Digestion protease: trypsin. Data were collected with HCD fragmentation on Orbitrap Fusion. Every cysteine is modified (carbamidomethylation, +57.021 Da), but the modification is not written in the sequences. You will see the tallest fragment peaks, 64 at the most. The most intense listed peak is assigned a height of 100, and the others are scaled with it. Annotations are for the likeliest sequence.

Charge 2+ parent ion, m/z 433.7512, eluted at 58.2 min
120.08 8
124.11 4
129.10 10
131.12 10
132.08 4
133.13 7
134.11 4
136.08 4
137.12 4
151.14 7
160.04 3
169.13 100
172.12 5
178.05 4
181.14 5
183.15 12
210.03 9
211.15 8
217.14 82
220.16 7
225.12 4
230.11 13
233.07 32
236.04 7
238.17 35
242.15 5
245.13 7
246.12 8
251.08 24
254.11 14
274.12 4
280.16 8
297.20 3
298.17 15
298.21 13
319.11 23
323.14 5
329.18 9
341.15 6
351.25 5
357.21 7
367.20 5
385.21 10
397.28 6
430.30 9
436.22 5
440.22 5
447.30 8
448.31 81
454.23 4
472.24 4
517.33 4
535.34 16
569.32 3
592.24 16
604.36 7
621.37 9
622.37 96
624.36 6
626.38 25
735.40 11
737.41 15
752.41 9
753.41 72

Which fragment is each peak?
151.14 -> y1 | 238.17 -> y2 | 351.25 -> y3 | 448.31 -> y4 | 535.34 -> y5 | 622.37 -> y6 | 753.41 -> y7 | 245.13 -> b2 | 133.13 -> y1-H2O | 134.11 -> y1-NH3 | 220.16 -> y2-H2O | 430.30 -> y4-H2O | 517.33 -> y5-H2O | 604.36 -> y6-H2O | 735.40 -> y7-H2O | 217.14 -> a2 | 183.15 -> int. PL-CO | 211.15 -> int. PL | 280.16 -> int. SPL-H2O | 298.17 -> int. SPL | 385.21 -> int. SSPL

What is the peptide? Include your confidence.
IMSSPLSK[Label:2H(4)]
Assignment confidence: confident

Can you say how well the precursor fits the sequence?
The m/z should be 433.7513 in theory, so the error is -0.3 ppm.